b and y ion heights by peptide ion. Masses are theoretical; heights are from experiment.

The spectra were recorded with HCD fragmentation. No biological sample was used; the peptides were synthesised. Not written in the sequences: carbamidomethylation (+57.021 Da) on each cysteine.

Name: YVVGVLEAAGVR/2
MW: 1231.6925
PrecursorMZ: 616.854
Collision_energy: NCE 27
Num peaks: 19
175.1190 5 y1
263.1390 100 b2
274.1874 2 y2
331.2088 10 y3
362.2074 11 b3
402.2459 10 y4
407.7427 3 y8 2+
419.2289 26 b4
473.2831 25 y5
485.7876 20 y10 2+
518.2973 10 b5
535.3218 1 y11 2+
602.3256 40 y6
631.3813 2 b6
715.4097 78 y7
814.4781 15 y8
871.4996 81 y9
970.5680 82 y10
1069.6365 3 y11

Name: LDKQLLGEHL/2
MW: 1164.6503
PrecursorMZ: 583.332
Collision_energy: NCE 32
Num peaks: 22
132.1019 6 y1
229.1183 13 b2
269.1608 100 y2
356.2236 3 b6 2+
357.2133 17 b3
398.2034 11 y3
449.2556 3 b8 2+
455.2249 88 y4
469.2769 65 y8 2+
485.2718 57 b4
517.7851 24 b9 2+
526.7904 59 y9 2+
568.3090 83 y5
598.3559 24 b5
681.3930 98 y6
711.4399 13 b6
768.4614 2 b7
809.4516 48 y7
897.5040 15 b8
937.5466 24 y8
1034.5629 4 b9
1052.5735 19 y9

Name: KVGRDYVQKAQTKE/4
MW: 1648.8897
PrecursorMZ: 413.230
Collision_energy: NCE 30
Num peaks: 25
148.0604 50 y1
276.1554 21 y2
278.6637 2 b5 2+
288.6530 3 y5 2+
311.1784 3 y8 3+
352.7005 8 y6 2+
360.1954 6 b6 2+
377.2031 34 y3
382.5524 3 b10 3+
409.7296 27 b7 2+
416.7298 5 y7 2+
458.9211 5 b12 3+
466.2640 6 y8 2+
473.7589 18 b8 2+
474.9160 48 y12 3+
505.2617 21 y4
507.9388 100 y13 3+
537.8063 3 b9 2+
547.7957 5 y9 2+
576.2988 37 y5
687.8781 15 b12 2+
704.3937 21 y6
711.8704 2 y12 2+
832.4523 6 y7
946.5105 8 b8

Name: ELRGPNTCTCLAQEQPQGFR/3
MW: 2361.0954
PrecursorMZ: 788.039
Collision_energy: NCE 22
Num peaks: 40
175.1190 11 y1
302.6637 15 y5 2+
322.1874 3 y2
366.6930 4 y6 2+
379.2088 15 y3
399.2350 4 b3
431.2143 3 y7 2+
464.7189 2 b8 2+
495.2436 11 y8 2+
507.2674 3 y4
515.2427 6 b9 2+
530.7621 10 y9 2+
587.3042 7 y10 2+
595.2581 16 b10 2+
604.3202 100 y5
651.8001 30 b11 2+
687.3187 42 b12 2+
732.3787 36 y6
751.3480 35 b13 2+
768.3999 5 b7
797.8587 3 y13 2+
815.8693 40 b14 2+
861.4213 43 y7
879.8985 54 b15 2+
928.4305 6 b8
982.4411 2 y17 2+
989.4799 44 y8
992.4542 9 b17 2+
1020.9649 2 b18 2+
1029.4781 4 b9
1060.5171 37 y9
1094.4991 5 b19 2+
1173.6011 8 y10
1189.5089 6 b10
1302.5929 10 b11
1333.6317 3 y11
1373.6300 13 b12
1434.6794 2 y12
1630.7312 3 b14
1758.7898 3 b15

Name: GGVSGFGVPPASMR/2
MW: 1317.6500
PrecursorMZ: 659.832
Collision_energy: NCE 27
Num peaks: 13
214.1186 4 b3
301.1506 5 b4
358.1721 4 b5
505.2405 6 b6
561.2814 4 y5
562.2620 6 b7
658.3341 100 y6
661.3304 10 b8
757.4025 7 y7
814.4240 32 y8
961.4924 10 y9
1018.5139 11 y10
1105.5459 9 y11